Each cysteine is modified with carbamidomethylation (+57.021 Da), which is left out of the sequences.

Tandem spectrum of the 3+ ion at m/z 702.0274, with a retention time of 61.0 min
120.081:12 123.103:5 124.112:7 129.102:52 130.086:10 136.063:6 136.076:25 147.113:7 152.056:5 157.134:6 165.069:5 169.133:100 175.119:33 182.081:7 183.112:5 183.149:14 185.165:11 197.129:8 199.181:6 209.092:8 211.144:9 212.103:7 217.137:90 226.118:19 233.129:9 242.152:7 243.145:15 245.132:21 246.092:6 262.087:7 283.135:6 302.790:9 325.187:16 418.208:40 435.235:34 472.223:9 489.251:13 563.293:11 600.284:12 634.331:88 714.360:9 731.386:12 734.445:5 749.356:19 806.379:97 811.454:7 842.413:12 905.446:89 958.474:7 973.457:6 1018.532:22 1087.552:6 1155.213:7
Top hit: IMNKPLNM(+15.99)QLVGDAQPYR
Probability correct: 0.99
Chemical formula: C91H150N26O27S2; Matched intensity: 65%; Bonds covered: 10 of 17; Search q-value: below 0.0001; Neutral mass: 2103.060 Da
Marked peaks:
136.08	Y immonium
175.12	y1
183.15	int(PL-CO)
211.14	int(PL)
217.14	a2
226.12	int(QP)
242.15	int(QL)
243.15	int(NK)
245.13	b2
246.09	int(MN)
262.09	int(NM(+15.99))
325.19	int(PLN)
418.21	y3-NH3
435.24	y3
472.22	int(PLNM(+15.99))
563.29	y4
600.28	int(PLNM(+15.99)Q)
634.33	y5
749.36	y6
806.38	y7
811.45	b7
905.45	y8
1018.53	y9

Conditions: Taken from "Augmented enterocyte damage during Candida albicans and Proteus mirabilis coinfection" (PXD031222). Species in the dataset: Candida albicans and Proteus mirabilis HI4320. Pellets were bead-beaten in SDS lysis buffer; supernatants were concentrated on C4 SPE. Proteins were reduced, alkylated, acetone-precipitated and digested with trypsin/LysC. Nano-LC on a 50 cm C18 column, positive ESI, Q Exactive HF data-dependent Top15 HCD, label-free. Enzymatic digestion was performed using trypsin. For these measurements the instrument was Q Exactive HF.